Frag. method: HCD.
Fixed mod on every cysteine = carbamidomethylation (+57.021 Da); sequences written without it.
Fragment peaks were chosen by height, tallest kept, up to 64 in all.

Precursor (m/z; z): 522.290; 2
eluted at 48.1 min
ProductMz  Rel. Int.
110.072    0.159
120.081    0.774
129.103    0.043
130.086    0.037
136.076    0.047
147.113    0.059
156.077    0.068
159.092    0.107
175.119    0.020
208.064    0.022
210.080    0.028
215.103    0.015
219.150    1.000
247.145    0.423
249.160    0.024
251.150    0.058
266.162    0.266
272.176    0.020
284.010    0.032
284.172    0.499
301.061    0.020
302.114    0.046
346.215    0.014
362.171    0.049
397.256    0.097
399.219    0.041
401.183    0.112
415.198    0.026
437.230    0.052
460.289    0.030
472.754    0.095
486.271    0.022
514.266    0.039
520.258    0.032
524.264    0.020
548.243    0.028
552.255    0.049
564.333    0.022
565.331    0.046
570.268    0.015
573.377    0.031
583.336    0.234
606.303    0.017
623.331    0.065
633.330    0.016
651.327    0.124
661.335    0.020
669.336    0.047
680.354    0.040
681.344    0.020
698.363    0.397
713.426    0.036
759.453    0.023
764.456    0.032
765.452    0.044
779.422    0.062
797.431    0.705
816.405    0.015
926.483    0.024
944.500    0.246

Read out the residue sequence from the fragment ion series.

Neutral mass 1042.565 Da (precursor m/z 522.290, 2+).

y ladder from the C-terminus, baseline water + proton = 19.018:
y1 147.113: +128.095 = K
y2 284.172: +137.059 = H
y3 397.256: +113.084 = L/I
y4 583.336: +186.080 = W
y5 698.363: +115.027 = D
y6 797.431: +99.068 = V
y7 944.500: +147.069 = F
How far from the last y ion to MH+? 99.07 = V

Reading from the N-terminal end, the b series starts at a proton (1.007):
b2 247.145: +246.138 = tentatively F + V, order unknown
b3 346.215: +99.070 = V

VFVDWIHK matches; calculated mass 1042.560 Da. The steps do not tell L from I, so the letters chosen there are not shown by the ladders.

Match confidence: almost certain
Fragment ions: 147.11 (y1); 284.17 (y2); 397.26 (y3); 583.34 (y4); 698.36 (y5); 797.43 (y6); 399.22 (y6++); 944.50 (y7); 472.75 (y7++); 247.15 (b2); 346.22 (b3); 129.10 (y1-H2O); 130.09 (y1-NH3); 266.16 (y2-H2O); 680.35 (y5-H2O); 779.42 (y6-H2O); 926.48 (y7-H2O); 219.15 (a2); 215.10 (internal VD); 251.15 (internal IH); 302.11 (internal DW); 362.17 (internal FVD); 401.18 (internal VDW); 415.20 (internal DWI); 437.23 (internal WIH); 514.27 (internal VDWI); 552.26 (internal DWIH); 110.07 (imm H); 120.08 (imm F); 159.09 (imm W)